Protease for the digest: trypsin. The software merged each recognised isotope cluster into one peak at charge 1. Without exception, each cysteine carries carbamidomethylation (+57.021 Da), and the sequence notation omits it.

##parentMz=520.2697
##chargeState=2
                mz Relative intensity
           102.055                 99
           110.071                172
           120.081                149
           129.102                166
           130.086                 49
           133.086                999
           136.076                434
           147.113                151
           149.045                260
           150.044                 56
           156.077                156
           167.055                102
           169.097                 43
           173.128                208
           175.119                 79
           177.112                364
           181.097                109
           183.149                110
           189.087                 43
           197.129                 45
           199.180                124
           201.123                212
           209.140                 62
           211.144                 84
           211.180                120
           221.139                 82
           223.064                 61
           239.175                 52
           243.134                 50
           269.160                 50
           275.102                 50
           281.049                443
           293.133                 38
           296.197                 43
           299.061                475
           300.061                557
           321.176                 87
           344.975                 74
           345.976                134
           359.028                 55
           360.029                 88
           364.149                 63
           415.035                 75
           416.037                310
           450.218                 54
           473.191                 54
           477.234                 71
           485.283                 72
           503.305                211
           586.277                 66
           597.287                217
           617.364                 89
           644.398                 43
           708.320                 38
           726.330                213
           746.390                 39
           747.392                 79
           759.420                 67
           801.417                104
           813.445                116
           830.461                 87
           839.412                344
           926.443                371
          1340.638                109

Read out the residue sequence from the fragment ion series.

Neutral mass 1038.525 Da (precursor m/z 520.2697, 2+).

y series, C-terminal residue first, counted from water plus a proton (19.018):
y1 147.113: +128.095 = K
y3 321.176: +174.063 = possibly S + S
y4 450.218: +129.042 = E
y5 597.287: +147.069 = F
y6 726.330: +129.043 = E
y7 839.412: +113.082 = L/I
y8 926.443: +87.031 = S
Step from the last y ion to MH+: 113.09 = L/I

Partial sequence: LSLEFE[gap 174.063]K. Each L may be isoleucine.

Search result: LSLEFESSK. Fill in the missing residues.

SS weighs 174.064, for the gap of 174.063.
Whole peptide: calculated 1038.523 Da, measured 1038.525.

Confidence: near certain, 99%
Fragment matches: [(102.055, "E immonium"), (120.081, "F immonium"), (129.102, "y1-H2O"), (130.086, "y1-NH3"), (147.113, "y1"), (173.128, "a2"), (201.123, "b2"), (296.197, "b3-H2O"), (321.176, "y3"), (364.149, "int FES"), (450.218, "y4"), (477.234, "int SLEF"), (597.287, "y5"), (708.320, "y6-H2O"), (726.330, "y6"), (839.412, "y7"), (926.443, "y8")]